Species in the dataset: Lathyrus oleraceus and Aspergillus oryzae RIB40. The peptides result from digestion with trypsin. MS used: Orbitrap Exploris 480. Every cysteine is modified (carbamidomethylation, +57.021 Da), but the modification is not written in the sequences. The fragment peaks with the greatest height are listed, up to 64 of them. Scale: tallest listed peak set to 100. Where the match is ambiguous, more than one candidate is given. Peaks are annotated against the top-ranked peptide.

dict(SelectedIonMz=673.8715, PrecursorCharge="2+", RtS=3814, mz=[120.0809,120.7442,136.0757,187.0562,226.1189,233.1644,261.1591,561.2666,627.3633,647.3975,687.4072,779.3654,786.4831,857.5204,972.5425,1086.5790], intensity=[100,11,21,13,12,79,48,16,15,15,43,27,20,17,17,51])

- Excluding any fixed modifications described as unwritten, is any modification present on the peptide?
  No.

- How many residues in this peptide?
  12 residues.

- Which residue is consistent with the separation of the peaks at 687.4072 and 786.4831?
  Delta = 99.0759; match: valine (V) (residue mass 99.0684).

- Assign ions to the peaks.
  687.4072 -> y6+ | 786.4831 -> y7+ | 857.5204 -> y8+ | 972.5425 -> y9+ | 261.1591 -> b2+ | 561.2666 -> b5+ | 1086.5790 -> b10+ | 233.1644 -> a2+ | 120.0809 -> imm(F)

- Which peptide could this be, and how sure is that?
  LFNDAVIEAINK
Probability correct: 99%

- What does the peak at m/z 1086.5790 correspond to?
  At m/z 1086.5790: b10+, corresponding to the first 10 residues (LFNDAVIEAI), charge 1+.